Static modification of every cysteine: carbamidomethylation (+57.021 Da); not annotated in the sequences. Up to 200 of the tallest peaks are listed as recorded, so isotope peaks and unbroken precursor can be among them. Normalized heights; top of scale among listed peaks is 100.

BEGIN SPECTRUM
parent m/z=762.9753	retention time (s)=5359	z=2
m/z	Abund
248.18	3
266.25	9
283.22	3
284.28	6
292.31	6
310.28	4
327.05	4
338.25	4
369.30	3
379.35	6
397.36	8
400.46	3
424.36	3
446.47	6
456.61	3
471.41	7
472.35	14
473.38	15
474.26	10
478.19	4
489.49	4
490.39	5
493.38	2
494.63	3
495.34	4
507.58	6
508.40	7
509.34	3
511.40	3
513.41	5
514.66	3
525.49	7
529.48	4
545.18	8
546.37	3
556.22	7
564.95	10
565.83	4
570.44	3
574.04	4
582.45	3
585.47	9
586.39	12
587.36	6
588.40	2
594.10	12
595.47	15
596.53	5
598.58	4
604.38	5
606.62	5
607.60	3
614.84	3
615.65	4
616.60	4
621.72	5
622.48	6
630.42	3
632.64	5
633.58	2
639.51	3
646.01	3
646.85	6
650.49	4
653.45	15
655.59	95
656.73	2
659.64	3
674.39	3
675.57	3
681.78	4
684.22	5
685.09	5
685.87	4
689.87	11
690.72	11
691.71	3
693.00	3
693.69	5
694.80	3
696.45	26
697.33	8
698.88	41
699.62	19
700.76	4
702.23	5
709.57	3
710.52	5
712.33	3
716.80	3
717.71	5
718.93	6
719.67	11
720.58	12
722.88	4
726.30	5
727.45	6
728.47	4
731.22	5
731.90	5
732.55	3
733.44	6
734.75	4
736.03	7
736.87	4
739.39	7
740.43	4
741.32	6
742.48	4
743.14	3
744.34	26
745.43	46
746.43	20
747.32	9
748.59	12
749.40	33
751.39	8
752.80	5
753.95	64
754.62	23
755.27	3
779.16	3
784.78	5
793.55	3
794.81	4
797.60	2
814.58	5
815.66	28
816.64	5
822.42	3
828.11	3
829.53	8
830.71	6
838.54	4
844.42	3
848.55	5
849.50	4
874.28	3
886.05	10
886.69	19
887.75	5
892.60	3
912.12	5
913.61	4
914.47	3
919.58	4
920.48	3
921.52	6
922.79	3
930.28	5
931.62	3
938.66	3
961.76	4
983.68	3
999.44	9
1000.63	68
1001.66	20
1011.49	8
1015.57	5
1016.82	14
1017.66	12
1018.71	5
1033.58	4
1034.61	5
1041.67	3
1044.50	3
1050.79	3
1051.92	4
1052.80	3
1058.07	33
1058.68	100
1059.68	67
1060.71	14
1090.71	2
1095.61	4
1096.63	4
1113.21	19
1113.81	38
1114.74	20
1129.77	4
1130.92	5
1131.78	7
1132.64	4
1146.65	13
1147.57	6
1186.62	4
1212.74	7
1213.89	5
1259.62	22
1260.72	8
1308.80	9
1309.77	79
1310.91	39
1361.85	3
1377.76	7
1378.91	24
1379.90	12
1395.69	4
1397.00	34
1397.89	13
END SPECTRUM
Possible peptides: unassigned

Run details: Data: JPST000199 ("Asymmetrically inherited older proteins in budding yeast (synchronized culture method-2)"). Taxon: Saccharomyces cerevisiae. Conditions of this sample: run type: fraction series; material: mother cells; time: one synchronized cell cycle from virgin G1 cells; fraction: 22. Digestion protease: trypsin. The experiment used LTQ Orbitrap as its mass spectrometer. Expect fragment mass errors of up to 0.5 m/z.